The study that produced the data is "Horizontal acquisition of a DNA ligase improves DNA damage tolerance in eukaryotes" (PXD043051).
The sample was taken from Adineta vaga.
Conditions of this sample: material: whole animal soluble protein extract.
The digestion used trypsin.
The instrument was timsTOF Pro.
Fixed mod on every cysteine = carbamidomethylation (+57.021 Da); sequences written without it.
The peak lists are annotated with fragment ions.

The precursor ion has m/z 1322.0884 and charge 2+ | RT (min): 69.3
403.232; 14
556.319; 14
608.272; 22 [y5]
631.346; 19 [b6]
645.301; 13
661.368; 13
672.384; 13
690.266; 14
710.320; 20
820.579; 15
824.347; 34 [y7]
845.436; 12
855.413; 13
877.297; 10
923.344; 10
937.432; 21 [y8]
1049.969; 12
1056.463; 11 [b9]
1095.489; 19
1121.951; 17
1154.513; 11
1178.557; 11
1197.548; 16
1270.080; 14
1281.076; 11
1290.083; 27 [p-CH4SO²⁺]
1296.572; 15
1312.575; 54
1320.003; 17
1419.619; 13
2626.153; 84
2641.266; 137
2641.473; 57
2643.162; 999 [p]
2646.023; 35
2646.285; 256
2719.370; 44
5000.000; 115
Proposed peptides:
  LALAFDM(+15.99)YDYNNTGTIDTNEM(+15.99)AK [high, 90%]
PTMs: oxidation on M7 and oxidation on M21
Calculated monoisotopic mass: 2642.1516 Da
Bond coverage: 5 of 22